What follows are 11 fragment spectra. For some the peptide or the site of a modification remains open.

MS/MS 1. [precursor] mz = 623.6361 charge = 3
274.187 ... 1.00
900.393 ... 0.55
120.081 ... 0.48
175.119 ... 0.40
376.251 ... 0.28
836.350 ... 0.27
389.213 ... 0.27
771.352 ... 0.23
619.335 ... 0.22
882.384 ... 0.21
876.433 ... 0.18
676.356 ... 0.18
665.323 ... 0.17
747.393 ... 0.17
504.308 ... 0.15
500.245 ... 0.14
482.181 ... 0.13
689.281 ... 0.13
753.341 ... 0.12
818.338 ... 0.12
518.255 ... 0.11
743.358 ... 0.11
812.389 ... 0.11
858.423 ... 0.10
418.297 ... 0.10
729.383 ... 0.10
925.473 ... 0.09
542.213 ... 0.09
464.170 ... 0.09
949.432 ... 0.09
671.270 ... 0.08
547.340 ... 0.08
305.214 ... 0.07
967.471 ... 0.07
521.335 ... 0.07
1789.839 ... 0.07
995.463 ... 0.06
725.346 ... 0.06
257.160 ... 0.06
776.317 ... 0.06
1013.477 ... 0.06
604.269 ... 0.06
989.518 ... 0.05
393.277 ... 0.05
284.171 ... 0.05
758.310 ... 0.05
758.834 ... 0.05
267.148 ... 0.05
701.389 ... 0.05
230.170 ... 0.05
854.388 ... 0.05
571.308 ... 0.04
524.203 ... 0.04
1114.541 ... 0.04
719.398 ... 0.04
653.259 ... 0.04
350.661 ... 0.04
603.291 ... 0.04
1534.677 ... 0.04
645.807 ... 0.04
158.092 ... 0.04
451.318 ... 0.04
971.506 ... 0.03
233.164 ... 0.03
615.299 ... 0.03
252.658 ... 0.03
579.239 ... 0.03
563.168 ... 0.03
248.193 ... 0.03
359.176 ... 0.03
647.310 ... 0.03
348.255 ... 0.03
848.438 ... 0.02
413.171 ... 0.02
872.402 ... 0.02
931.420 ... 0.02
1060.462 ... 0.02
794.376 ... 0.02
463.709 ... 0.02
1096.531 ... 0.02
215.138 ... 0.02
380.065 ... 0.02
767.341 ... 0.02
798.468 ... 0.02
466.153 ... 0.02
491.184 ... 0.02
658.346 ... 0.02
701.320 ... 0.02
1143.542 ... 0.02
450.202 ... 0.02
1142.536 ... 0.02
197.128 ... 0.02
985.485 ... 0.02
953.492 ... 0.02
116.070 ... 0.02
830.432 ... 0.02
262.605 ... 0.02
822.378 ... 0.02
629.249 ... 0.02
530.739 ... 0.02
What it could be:
* (+304.21)-AQDTAELFFEDVR plus an aluminium ion in place of three protons (+23.958 Da), site not determined	90%
Source protein: Long-chain specific acyl-CoA dehydrogenase, mitochondrial (Acadl, P51174)
Protein's organism: Mus musculus
Peak annotations:
- 120.081: F immonium
- 158.092: y1-NH3
- 175.119: y1
- 257.160: y2-NH3
- 262.605: y4-H2O²⁺
- 274.187: y2
- 305.214: cleaved tag
- 348.255: a1
- 376.251: b1
- 389.213: y3
- 504.308: b2
- 524.203: y4-H2O
- 530.739: y8-H2O²⁺
- 542.213: y4
- 563.168: int FFE(+23.96)D
- 619.335: b3
- 671.270: y5-H2O
- 689.281: y5
- 818.338: y6-H2O
- 836.350: y6
- 931.420: y7-H2O
- 949.432: y7
- 1060.462: y8-H2O

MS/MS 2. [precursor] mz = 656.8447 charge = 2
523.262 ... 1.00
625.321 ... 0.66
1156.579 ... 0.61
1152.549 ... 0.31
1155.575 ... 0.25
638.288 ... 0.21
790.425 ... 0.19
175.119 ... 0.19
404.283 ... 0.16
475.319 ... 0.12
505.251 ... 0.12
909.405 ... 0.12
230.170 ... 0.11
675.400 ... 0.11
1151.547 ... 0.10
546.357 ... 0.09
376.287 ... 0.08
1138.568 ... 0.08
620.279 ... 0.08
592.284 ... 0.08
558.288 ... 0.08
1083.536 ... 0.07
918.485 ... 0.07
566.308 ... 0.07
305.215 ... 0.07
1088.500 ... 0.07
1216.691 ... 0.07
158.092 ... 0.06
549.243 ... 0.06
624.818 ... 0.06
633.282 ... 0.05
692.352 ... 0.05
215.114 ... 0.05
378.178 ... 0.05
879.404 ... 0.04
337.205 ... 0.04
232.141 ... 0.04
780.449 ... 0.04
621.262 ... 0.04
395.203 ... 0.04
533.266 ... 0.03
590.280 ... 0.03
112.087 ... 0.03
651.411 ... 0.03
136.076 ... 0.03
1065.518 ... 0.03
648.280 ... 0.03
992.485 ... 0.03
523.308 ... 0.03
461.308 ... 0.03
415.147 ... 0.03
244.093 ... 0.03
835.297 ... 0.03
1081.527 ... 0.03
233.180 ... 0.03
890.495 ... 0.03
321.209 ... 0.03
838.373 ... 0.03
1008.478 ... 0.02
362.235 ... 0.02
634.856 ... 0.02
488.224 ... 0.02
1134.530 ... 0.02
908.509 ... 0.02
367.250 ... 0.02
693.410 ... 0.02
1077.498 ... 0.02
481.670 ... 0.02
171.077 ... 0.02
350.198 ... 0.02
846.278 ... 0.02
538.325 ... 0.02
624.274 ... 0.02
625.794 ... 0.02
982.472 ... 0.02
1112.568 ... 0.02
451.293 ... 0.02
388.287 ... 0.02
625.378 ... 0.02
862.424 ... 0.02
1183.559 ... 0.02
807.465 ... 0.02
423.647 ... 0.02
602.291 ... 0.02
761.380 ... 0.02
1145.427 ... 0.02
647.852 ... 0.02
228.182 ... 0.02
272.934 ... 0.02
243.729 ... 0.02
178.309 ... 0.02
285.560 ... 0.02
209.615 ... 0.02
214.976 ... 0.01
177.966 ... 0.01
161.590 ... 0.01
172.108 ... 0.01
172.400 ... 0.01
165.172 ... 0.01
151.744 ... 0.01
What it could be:
* (+304.21)-VAAEN(+0.98)QYGR	99%
Cleavages seen: 8 of 8
Source protein: Titin (Ttn, A2ASS6)
Protein's organism: Mus musculus
Stretches of unproven order: none
Peak annotations:
- 112.087: R-NH3 immonium
- 136.076: Y immonium
- 158.092: y1-NH3
- 175.119: y1
- 215.114: y2-NH3
- 232.141: y2
- 305.215: cleaved tag
- 376.287: a1
- 378.178: y3-NH3
- 395.203: y3
- 404.283: b1
- 475.319: b2
- 505.251: y4-H2O
- 523.262: y4
- 546.357: b3
- 621.262: y5-NH3
- 638.288: y5
- 675.400: b4
- 790.425: b5
- 838.373: y7
- 890.495: a6
- 909.405: y8
- 918.485: b6
- 1138.568: b8

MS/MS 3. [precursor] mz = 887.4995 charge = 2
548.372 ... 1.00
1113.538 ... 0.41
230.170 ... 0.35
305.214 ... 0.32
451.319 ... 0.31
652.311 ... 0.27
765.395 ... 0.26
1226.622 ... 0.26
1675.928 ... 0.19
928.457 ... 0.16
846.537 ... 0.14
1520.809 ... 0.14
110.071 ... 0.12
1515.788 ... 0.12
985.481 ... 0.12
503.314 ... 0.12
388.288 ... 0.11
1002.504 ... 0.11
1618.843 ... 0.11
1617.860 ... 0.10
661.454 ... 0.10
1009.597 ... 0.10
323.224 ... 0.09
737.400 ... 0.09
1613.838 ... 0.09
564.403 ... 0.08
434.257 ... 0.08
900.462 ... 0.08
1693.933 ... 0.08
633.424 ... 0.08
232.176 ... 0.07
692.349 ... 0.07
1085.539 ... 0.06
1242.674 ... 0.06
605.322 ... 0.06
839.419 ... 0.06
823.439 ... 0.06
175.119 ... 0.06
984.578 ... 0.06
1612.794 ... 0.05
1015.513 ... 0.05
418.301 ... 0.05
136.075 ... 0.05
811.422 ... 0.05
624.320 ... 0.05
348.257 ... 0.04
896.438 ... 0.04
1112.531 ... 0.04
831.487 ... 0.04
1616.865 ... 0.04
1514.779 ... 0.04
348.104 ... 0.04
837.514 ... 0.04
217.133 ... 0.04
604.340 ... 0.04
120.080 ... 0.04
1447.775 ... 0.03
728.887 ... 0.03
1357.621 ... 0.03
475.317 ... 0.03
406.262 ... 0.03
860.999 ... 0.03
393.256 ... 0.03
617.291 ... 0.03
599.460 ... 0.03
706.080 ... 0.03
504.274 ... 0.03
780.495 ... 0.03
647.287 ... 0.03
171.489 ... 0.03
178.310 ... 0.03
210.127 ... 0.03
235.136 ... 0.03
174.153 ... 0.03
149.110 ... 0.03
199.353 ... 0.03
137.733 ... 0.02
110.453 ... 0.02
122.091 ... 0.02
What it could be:
* [+304.2071]-PTC[+45.9877]LYGQLPK[+304.2071]	90%
Peak annotations:
- 136.075: Y immonium
- 305.214: cleaved tag
- 451.319: y1
- 475.317: a2
- 503.314: b2
- 548.372: y2
- 624.320: a3
- 652.311: b3
- 661.454: y3
- 737.400: a4
- 765.395: b4
- 846.537: y5
- 900.462: a5
- 928.457: b5
- 985.481: b6
- 1009.597: y6
- 1085.539: a7
- 1113.538: b7
- 1226.622: b8

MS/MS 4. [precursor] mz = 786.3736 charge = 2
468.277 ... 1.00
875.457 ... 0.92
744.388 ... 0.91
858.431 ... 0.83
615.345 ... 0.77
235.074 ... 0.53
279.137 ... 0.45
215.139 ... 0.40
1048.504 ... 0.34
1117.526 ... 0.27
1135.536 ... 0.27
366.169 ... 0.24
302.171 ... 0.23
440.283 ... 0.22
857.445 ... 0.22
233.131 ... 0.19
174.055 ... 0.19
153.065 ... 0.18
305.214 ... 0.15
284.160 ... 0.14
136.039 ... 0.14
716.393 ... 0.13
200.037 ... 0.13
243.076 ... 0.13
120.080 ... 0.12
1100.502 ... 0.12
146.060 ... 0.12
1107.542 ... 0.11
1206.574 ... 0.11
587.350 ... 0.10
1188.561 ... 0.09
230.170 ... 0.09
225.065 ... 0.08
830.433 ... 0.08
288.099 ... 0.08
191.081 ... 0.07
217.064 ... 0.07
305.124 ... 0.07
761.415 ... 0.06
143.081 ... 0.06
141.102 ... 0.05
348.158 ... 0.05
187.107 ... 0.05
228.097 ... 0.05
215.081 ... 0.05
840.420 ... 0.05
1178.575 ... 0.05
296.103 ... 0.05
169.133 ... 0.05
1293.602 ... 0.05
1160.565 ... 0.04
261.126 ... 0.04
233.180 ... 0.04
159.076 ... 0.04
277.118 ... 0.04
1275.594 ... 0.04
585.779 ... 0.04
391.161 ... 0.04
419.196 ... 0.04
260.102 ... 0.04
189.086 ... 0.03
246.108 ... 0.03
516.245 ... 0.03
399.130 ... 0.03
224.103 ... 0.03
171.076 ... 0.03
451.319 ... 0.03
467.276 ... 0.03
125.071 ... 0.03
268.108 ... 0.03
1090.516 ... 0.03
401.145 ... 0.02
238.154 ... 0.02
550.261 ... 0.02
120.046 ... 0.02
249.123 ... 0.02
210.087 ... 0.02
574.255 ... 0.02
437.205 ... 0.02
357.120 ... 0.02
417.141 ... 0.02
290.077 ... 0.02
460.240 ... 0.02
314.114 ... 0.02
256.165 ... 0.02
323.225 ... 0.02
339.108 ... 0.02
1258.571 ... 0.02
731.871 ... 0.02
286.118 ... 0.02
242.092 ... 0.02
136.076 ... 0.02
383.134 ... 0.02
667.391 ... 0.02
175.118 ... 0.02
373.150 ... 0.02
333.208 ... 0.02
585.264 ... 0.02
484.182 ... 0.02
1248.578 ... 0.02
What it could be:
* (+304.21)-YFENW(+3.99)SASM(+15.99)I	90%
Cleavages seen: 8 of 9
Stretches of unproven order: M9-I10
Peak annotations:
- 120.080: F immonium
- 136.076: Y immonium
- 159.076: int SA
- 215.139: y2-CH4SO
- 217.064: int SM(+15.99)-H2O
- 228.097: int SAS-H2O
- 235.074: int SM(+15.99)
- 246.108: int SAS
- 249.123: int FE-CO
- 261.126: y2-H2O
- 277.118: int FE
- 279.137: y2
- 302.171: y3-CH4SO
- 305.124: int NW(+3.99)
- 305.214: cleaved tag
- 348.158: y3-H2O
- 366.169: y3
- 373.150: int FEN-H2O
- 391.161: int FEN
- 419.196: y4-H2O
- 437.205: y4
- 440.283: a1
- 460.240: y5-CH4SO
- 468.277: b1
- 587.350: a2
- 615.345: b2
- 716.393: a3
- 744.388: b3
- 830.433: a4
- 840.420: b4-H2O
- 858.431: b4
- 1048.504: b5
- 1107.542: a6
- 1117.526: b6-H2O
- 1135.536: b6
- 1178.575: a7
- 1188.561: b7-H2O
- 1206.574: b7
- 1275.594: b8-H2O
- 1293.602: b8

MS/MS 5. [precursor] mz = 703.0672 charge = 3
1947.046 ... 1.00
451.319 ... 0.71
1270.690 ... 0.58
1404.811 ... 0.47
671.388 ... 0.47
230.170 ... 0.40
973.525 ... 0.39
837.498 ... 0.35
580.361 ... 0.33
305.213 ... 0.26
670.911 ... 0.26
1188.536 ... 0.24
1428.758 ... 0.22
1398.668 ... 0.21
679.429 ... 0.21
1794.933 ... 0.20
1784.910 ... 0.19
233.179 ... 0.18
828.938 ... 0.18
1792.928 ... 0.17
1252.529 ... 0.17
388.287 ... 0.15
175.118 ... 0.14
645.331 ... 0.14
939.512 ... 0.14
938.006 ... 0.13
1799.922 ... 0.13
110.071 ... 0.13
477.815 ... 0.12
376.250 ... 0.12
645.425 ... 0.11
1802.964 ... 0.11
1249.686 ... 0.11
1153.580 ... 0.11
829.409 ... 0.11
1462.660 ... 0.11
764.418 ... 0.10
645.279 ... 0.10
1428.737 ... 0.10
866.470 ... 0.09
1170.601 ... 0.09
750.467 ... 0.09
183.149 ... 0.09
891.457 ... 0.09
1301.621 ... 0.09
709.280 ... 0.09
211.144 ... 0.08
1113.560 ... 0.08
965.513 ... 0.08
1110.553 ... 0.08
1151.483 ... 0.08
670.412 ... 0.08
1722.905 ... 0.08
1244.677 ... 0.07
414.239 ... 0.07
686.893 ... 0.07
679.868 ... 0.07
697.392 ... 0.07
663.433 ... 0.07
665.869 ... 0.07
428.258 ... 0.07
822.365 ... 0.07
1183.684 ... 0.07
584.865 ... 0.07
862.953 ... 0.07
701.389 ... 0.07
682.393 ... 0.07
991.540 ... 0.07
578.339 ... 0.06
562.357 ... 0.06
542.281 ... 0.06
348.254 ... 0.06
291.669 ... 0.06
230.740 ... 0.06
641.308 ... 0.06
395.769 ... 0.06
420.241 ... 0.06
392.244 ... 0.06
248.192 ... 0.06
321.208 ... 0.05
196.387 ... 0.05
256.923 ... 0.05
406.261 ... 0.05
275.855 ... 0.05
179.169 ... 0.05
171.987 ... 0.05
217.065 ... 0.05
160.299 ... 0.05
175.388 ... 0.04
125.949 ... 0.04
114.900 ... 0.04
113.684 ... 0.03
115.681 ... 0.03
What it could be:
* (+304.21)-AK(+304.21)EW(+31.99)DSAVEK(+304.21)	90%
Cleavages seen: 8 of 9
Source protein: Coiled-coil domain-containing protein 141 (Ccdc141, E9Q8Q6)
Protein's organism: Mus musculus
Stretches of unproven order: K2-E3
Peak annotations:
- 305.213: cleaved tag
- 348.254: a1
- 376.250: b1
- 451.319: y1
- 578.339: b4²⁺
- 580.361: y2
- 679.429: y3
- 697.392: prec-NH3³⁺
- 750.467: y4
- 764.418: b8²⁺
- 828.938: b9²⁺
- 837.498: y5
- 866.470: y9²⁺
- 1170.601: y7
- 1270.690: b5
- 1428.758: b7

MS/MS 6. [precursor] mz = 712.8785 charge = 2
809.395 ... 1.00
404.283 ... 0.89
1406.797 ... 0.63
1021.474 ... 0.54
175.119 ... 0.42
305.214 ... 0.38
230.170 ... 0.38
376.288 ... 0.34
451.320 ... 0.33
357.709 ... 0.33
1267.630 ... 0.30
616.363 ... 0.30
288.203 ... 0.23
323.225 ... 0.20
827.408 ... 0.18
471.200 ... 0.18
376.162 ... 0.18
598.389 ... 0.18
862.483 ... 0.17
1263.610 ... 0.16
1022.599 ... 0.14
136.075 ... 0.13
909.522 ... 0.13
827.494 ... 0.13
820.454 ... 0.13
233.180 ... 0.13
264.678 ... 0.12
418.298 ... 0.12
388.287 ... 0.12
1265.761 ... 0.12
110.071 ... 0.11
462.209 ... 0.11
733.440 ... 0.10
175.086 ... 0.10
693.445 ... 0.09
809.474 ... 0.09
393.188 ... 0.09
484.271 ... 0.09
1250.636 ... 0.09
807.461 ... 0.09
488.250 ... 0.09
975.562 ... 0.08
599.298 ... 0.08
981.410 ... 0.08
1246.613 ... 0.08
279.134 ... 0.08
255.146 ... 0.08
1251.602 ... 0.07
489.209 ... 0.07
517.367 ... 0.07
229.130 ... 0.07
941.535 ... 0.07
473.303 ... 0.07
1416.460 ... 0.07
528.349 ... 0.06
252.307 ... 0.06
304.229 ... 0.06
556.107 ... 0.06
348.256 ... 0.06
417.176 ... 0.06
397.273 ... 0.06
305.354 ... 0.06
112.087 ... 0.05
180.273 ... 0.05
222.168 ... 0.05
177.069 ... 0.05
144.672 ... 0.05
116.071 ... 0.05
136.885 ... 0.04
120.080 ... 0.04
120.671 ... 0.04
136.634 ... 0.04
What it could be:
* (+304.21)-VPDFGVW(+15.99)ER	30%
Peak annotations:
- 112.087: R-NH3 immonium
- 120.080: F immonium
- 175.119: y1
- 305.214: cleaved tag
- 376.288: a1
- 404.283: b1
- 417.176: int PDFG
- 489.209: y3-NH3
- 616.363: b3
- 809.395: y6
- 820.454: b5
- 1021.474: y8
- 1250.636: b8

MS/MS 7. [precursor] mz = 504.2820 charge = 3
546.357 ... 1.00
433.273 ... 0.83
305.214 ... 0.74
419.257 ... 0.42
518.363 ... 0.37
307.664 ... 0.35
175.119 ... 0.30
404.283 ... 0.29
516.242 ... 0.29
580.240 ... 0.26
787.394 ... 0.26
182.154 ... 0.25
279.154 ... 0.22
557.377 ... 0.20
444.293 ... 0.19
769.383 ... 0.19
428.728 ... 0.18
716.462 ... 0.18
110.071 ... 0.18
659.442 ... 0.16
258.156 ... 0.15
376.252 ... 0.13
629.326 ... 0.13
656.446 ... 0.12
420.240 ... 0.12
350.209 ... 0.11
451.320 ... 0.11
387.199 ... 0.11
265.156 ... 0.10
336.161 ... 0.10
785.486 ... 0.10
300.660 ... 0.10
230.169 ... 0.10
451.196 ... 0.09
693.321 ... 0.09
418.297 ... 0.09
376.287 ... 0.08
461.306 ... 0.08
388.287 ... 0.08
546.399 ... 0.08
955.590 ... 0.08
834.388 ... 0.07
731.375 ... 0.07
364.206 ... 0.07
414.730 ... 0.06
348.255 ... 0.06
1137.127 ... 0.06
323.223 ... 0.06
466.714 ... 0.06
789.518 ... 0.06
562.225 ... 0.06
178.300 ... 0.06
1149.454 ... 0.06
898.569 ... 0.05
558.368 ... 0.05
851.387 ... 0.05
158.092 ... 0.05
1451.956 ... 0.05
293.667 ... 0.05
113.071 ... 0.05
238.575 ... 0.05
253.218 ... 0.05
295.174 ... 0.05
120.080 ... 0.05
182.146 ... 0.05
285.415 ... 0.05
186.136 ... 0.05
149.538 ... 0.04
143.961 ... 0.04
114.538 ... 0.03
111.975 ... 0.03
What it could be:
* (+304.21)-AGLLGTLEEM(+15.99)R as its M+1 isotope	99%
Cleavages seen: 9 of 10
Stretches of unproven order: E9-M10
Peak annotations:
- 158.092: y1-NH3
- 175.119: y1
- 258.156: y2-CH4SO
- 305.214: cleaved tag
- 348.255: a1
- 376.252: b1
- 387.199: y3-CH4SO
- 433.273: b2
- 451.196: y3
- 516.242: y4-CH4SO
- 518.363: a3
- 546.357: b3
- 562.225: y4-H2O
- 580.240: y4
- 629.326: y5-CH4SO
- 659.442: b4
- 693.321: y5
- 716.462: b5
- 787.394: y7-CH4SO
- 851.387: y7

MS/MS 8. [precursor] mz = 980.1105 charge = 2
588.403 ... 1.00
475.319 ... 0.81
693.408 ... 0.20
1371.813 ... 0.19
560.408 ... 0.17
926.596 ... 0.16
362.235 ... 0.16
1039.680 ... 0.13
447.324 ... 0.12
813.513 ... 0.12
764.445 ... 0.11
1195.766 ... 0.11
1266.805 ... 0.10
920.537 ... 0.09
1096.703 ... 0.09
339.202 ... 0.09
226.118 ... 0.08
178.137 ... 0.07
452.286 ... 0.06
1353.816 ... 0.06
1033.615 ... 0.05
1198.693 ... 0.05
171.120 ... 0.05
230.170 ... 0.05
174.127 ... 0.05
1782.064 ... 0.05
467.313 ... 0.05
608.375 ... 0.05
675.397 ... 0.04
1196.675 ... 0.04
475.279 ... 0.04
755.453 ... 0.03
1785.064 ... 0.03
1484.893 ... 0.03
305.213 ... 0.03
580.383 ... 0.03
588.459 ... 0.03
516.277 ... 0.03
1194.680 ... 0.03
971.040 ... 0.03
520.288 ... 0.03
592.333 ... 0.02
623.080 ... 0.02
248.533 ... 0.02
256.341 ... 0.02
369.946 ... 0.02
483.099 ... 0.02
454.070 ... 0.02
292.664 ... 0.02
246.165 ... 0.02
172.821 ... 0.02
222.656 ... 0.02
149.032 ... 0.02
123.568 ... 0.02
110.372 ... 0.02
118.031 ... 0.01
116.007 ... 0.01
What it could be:
* (+304.21)-GLLPQLLGVAP(+15.99)EK(+304.21)	50%
* (+304.21)-GLIPQLIGVAP(+15.99)EK(+304.21)	25%
Peak annotations for the leading candidate:
- 226.118: int PQ
- 305.213: cleaved tag
- 339.202: int LPQ
- 362.235: b1
- 447.324: a2
- 452.286: int LLPQ
- 475.319: b2
- 560.408: a3
- 588.403: b3
- 608.375: int PQLLGV
- 675.397: y3-H2O
- 693.408: y3
- 764.445: y4
- 813.513: b5
- 920.537: y6
- 926.596: b6
- 1033.615: y7
- 1039.680: b7
- 1096.703: b8
- 1195.766: b9
- 1266.805: b10
- 1371.813: y10
- 1484.893: y11

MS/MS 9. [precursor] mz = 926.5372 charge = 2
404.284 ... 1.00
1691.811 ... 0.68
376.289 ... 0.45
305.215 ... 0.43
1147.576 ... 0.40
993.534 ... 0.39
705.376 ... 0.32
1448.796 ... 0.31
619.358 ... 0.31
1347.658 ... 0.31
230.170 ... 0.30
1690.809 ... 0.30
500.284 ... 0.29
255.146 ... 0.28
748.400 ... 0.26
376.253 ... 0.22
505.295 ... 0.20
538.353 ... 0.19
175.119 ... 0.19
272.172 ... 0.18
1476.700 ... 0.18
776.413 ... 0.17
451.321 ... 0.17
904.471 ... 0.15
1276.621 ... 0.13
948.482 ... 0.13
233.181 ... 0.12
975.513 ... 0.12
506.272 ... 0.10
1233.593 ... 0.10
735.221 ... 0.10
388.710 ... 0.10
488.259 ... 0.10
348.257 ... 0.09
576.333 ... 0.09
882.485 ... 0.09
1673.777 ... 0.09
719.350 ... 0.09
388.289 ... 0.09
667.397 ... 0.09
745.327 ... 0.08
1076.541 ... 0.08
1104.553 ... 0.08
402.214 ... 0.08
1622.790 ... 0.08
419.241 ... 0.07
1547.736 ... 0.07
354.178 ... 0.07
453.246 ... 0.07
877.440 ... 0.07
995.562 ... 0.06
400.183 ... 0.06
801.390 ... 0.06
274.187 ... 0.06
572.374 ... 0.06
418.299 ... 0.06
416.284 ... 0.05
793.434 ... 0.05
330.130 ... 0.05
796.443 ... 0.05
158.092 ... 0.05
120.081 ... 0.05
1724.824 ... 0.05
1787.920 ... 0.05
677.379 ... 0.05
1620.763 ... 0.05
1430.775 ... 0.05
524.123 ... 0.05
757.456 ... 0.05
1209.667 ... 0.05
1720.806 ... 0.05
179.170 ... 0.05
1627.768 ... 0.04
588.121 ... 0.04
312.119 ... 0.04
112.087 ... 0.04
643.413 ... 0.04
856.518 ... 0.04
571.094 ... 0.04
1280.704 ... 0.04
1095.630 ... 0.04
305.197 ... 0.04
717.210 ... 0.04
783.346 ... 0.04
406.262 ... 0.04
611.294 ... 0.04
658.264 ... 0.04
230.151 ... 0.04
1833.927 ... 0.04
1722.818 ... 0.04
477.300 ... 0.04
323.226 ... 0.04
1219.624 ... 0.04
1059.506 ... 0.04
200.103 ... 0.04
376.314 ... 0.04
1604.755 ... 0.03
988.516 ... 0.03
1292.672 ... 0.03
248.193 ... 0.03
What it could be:
* (+304.21)-VPAANVLSQ(+0.98)ESK(+304.21)	95%
Cleavages seen: 9 of 11
Source protein: Isovaleryl-CoA dehydrogenase, mitochondrial (Ivd, Q9JHI5)
Protein's organism: Mus musculus
Stretches of unproven order: P2-A3, L7-S8
Peak annotations:
- 305.215: cleaved tag
- 354.178: int PAAN
- 376.289: a1
- 404.284: b1
- 451.321: y1
- 453.246: int PAANV
- 538.353: y2
- 572.374: b3
- 643.413: b4
- 667.397: y3
- 757.456: b5
- 796.443: y4
- 856.518: b6
- 1095.630: y7
- 1209.667: y8
- 1280.704: y9
- 1430.775: y11-H2O
- 1448.796: y11

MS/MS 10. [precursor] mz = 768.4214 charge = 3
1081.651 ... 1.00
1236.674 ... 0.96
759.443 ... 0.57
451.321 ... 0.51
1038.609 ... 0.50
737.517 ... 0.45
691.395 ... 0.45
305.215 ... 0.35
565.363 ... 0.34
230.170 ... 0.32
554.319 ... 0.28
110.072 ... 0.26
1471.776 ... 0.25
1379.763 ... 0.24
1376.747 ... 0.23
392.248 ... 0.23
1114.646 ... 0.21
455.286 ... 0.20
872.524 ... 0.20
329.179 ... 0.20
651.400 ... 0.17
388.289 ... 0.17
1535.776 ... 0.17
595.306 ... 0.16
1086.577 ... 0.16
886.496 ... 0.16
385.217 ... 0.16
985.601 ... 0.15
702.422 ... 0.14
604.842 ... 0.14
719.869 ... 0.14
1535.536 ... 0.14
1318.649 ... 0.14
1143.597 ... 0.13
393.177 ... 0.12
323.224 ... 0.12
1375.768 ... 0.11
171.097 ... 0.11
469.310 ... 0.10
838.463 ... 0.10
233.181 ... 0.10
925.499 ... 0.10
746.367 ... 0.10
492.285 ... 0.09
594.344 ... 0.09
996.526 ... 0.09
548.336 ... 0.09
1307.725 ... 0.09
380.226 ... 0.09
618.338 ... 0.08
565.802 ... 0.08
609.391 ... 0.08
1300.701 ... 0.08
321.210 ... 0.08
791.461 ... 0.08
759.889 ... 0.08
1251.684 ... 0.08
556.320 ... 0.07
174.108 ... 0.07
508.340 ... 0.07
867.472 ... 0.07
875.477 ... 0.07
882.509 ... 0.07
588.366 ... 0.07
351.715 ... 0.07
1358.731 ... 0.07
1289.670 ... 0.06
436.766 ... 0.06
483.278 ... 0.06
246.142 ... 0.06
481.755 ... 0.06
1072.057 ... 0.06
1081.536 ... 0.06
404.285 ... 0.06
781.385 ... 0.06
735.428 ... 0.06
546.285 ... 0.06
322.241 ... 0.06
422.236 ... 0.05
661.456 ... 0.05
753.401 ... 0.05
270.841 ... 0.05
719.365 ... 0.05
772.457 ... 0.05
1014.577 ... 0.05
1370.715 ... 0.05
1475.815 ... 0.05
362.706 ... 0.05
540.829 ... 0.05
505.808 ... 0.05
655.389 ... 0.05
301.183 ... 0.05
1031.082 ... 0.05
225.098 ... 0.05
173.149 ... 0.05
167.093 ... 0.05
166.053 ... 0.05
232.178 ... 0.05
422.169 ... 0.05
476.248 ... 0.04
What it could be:
* [+304.2071]-K[+304.2071]GDEC[+45.9877]ELLGHNK[+304.2071] as its M+2 isotope	90%
Source protein: Elongation factor Tu, mitochondrial (Tufm, Q8BFR5)
Protein's organism: Mus musculus
Peak annotations:
- 110.072: H immonium
- 305.215: cleaved tag
- 351.715: y3²⁺
- 380.226: y4²⁺
- 436.766: y5²⁺
- 451.321: y1
- 455.286: b3²⁺
- 548.336: y2-NH3
- 565.363: y2
- 702.422: y3
- 737.517: b1
- 759.443: y4
- 872.524: y5
- 1038.609: b4
- 1114.646: y7

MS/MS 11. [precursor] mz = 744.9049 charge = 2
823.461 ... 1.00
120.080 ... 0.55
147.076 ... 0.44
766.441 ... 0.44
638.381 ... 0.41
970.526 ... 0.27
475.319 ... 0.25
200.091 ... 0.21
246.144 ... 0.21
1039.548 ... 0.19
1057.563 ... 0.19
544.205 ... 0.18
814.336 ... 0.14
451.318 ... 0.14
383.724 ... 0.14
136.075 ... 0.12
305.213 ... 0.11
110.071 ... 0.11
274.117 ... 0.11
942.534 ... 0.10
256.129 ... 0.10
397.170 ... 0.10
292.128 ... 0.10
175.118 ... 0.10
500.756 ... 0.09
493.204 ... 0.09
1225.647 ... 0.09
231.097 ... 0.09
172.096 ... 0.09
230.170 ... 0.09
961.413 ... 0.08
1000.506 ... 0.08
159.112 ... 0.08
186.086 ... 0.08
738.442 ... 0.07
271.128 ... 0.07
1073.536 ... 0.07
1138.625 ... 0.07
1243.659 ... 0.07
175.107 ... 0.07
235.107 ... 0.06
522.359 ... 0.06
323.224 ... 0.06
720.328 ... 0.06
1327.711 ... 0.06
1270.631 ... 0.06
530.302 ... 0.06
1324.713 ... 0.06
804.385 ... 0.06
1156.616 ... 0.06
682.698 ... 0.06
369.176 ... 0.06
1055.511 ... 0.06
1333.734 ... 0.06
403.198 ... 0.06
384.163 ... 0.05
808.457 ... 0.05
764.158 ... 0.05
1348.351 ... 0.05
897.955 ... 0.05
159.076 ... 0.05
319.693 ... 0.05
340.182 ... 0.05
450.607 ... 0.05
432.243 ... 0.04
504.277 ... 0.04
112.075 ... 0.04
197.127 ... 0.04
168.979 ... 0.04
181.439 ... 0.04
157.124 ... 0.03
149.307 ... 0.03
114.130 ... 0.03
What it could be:
* (+304.21)-GLYQGFSVSVQ	99%
Cleavages seen: 8 of 10
Source protein: ADP/ATP translocase 1 (Slc25a4, P48962)
Protein's organism: Mus musculus
Termini: one end was not made by the enzyme
Stretches of unproven order: G1-L2, V8-S9
Peak annotations:
- 120.080: F immonium
- 136.075: Y immonium
- 147.076: y1
- 186.086: int QG
- 235.107: int FS
- 246.144: y2
- 292.128: int YQ
- 305.213: cleaved tag
- 432.243: y4
- 475.319: b2
- 638.381: b3
- 738.442: a4
- 766.441: b4
- 823.461: b5
- 942.534: a6
- 970.526: b6
- 1039.548: b7-H2O
- 1057.563: b7
- 1138.625: b8-H2O
- 1225.647: b9-H2O
- 1243.659: b9
- 1324.713: b10-H2O

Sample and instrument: The sample was prepared from Mus musculus. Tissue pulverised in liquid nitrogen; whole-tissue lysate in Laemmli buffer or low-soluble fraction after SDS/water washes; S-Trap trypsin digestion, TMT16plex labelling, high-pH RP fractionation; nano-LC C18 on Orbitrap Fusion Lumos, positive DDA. Protease: trypsin. Mass spectrometer: Orbitrap Fusion Lumos.